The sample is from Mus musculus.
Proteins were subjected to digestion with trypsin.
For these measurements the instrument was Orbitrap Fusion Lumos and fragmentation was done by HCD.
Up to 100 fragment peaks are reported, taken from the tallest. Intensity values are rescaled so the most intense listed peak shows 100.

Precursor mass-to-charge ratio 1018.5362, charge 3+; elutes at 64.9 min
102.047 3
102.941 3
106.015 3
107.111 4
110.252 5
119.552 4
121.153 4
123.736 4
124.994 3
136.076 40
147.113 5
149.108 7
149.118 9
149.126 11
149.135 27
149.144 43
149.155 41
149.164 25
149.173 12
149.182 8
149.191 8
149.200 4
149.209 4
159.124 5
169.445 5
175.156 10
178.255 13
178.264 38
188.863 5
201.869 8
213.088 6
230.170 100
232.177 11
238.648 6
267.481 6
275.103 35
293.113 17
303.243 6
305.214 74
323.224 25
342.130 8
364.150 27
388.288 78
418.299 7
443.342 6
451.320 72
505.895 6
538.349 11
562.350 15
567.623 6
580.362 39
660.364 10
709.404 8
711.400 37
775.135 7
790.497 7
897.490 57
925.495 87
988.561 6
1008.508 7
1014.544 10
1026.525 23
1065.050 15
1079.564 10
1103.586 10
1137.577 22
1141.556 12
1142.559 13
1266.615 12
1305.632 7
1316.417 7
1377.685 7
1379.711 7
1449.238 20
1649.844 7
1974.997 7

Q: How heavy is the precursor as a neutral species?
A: 3052.587 Da, calculated as (m/z − 1.00728) × 3.

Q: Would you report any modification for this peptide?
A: Yes. Mods: acetylation on the N-terminus, a TMTpro tag on K5, a TMTpro tag on K11 and a TMTpro tag on K17.

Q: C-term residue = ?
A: Lysine, K.

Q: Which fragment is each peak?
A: 136.076 imm Y; 275.103 b2-H2O; 293.113 b2; 305.214 whole tag; 342.130 PDE internal; 364.150 b3; 451.320 y1; 562.350 y2-H2O; 580.362 y2; 711.400 y3; 897.490 y4; 925.495 b5; 988.561 PDEITK[TMTpro] internal; 1008.508 y5-H2O; 1014.544 b12(2+); 1026.525 y5; 1065.050 y12(2+); 1137.577 b7; 1141.556 y6; 1142.559 y6 iso1; 1266.615 b8; 1379.711 b9

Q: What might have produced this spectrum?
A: [Acetyl]-SYAEK[TMTpro]PDEITK[TMTpro]DEWMEK[TMTpro]
Match confidence: 99%

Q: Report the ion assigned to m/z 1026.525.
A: m/z: 1026.525 | Ion: y5 | Description: the last 5 residues (EWMEK), charge 1+